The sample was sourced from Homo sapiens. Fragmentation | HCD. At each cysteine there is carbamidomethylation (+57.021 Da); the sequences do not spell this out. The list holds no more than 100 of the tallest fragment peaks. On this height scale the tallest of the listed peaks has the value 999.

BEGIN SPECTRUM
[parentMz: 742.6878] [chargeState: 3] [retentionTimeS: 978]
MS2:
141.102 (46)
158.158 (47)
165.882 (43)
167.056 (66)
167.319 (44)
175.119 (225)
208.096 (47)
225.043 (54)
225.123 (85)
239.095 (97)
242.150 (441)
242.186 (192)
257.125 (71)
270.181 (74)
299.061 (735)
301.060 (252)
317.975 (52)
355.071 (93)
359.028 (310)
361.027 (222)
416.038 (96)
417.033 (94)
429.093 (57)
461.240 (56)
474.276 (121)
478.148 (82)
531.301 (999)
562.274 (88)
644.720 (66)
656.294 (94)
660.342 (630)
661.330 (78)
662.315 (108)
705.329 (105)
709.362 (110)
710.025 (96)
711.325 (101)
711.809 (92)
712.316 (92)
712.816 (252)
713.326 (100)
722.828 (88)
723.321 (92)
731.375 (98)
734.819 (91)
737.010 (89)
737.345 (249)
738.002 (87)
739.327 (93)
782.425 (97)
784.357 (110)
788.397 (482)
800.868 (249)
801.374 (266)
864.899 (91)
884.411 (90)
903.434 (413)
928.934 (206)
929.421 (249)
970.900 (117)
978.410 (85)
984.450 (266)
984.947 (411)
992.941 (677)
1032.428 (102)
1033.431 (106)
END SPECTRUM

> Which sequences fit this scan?
LQQQQRPEDAEDGAEGGGKRG - secure, 99%

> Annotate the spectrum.
y5+ 474.276
y6+ 531.301
y7+ 660.342
y8+ 731.375
y9+ 788.397
y10+ 903.434
y15++ 722.828
y16++ 800.868
y17++ 864.899
y18++ 928.934
y19++ 992.941
b2+ 242.150
b6+ 782.425
b9++ 562.274
b11++ 662.315
y19-NH3++ 984.450
b2-NH3+ 225.123
b12-NH3++ 711.325
b13-H2O++ 739.327
precursor-NH3+++ 737.010
int QQ 257.125
y16++ iso1 801.374
y19-NH3++ iso1 984.947

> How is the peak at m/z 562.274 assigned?
m/z 562.274 is labelled b9++, which refers to the first 9 residues (LQQQQRPED), charge 2+.

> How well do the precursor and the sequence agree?
Calculation gives m/z 742.6880, hence an error of -0.2 ppm.

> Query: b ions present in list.
b2, b6, b9 and b11.

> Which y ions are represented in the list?
y5, y6, y7, y8, y9, y10, y15, y16, y17, y18 and y19.